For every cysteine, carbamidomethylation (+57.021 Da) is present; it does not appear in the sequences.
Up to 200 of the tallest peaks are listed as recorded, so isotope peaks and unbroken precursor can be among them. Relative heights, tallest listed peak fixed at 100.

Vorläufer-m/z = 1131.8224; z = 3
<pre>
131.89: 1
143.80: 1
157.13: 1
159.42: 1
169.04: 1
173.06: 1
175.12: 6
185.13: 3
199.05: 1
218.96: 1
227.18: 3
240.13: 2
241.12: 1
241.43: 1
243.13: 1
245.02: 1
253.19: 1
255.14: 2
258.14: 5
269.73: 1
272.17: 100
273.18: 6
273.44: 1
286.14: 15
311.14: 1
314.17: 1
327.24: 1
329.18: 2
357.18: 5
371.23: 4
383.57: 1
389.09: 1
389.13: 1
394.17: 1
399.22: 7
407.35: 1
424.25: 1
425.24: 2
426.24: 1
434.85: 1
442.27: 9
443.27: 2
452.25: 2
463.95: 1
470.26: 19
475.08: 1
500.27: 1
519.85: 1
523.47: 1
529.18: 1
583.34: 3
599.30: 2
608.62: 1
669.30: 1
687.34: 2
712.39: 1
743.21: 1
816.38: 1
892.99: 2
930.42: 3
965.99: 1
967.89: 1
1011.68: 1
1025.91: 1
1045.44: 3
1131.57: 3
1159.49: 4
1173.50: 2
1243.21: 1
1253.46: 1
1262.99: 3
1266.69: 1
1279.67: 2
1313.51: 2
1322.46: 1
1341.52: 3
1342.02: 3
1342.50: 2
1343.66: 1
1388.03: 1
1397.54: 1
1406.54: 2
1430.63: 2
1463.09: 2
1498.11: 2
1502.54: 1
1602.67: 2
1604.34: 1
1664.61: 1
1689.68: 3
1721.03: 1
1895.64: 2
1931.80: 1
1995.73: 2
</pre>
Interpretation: N(deam)GILAIEGTGSDVDDDMSGDEKQDNESNVDPR
How sure: secure, 99%
Close rivals: none close
Chemical formula: C134H213N39O62S | Error: +0.6 ppm | Bonds covered: 16 of 31 | Neutral mass: 3392.445 Da
Assignments: 157.13 int LA-CO; 173.06 b2; 175.12 y1; 185.13 int LA; 227.18 int IL; 243.13 int IE; 255.14 y2-NH3; 258.14 a3; 272.17 y2; 273.18 y2 isotope; 286.14 b3; 314.17 int AIE; 371.23 a4; 389.13 int SGDE; 399.22 b4; 442.27 a5; 443.27 a5 isotope; 452.25 b5-H2O; 470.26 b5; 583.34 b6; 687.34 y6; 712.39 b7; 816.38 y7; 930.42 y8; 1025.91 y18++; 1045.44 y9; 1173.50 y10; 1341.52 y25++; 1342.02 y25++ isotope; 1343.66 b14; 1397.54 y26-NH3++; 1430.63 y12; 1498.11 y28++; 1602.67 y14

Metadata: Derived from Homo sapiens. Recorded for this sample: clinical group: histologically normal; time: adult; material: testis; extract: basic reversed-phase peptide fractionation; method: basic reversed-phase fractionation, LTQ Orbitrap Elite; fraction: 17. Proteins were proteolysed with trypsin. Dissociation method: HCD.